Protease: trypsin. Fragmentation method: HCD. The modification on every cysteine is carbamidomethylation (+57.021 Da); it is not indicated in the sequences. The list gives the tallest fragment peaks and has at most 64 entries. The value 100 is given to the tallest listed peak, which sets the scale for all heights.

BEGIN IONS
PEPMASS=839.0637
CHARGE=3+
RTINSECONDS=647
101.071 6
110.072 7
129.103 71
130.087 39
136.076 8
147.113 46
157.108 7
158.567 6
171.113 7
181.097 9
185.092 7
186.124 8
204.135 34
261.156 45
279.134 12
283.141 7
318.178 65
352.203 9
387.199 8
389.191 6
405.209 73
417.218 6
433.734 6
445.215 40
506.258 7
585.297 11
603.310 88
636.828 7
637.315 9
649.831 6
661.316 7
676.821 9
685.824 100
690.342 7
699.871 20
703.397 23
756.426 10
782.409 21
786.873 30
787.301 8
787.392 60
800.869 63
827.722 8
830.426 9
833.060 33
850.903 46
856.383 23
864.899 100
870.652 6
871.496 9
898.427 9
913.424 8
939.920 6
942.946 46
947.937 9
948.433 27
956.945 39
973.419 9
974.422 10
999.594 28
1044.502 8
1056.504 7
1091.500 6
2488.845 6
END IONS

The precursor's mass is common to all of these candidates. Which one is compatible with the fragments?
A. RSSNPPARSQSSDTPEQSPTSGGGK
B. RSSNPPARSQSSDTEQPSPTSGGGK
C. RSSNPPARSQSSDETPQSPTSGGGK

Answer B: RSSNPPARSQSSDTEQPSPTSGGGK. The counts of b and y ions that match are 14 for A, 17 for B and 14 for C.

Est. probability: 0.99
Peak labels:
147.113,y1+ +K
204.135,y2+ +G
261.156,y3+ +G
318.178,y4+ +G
405.209,y5+ +S
506.258,y6+ +T
603.310,y7+ +P
690.342,y8+ +S
787.392,y9+ +P
1044.502,y11+ +EQ
445.215,b4+
433.734,b8++
685.824,b13++
800.869,b15++ +TE
864.899,b16++ +Q
913.424,b17++ +P
956.945,b18++ +S
129.103,y1-H2O+
130.087,y1-NH3+
186.124,y2-H2O+
387.199,y5-H2O+
585.297,y7-H2O+
898.427,y10-NH3+
676.821,b13-H2O++
856.383,b16-NH3++
947.937,b18-H2O++
948.433,b18-NH3++
417.218,a4+
833.060,parent-H2O+++
185.092,int. PS
101.071,imm. Q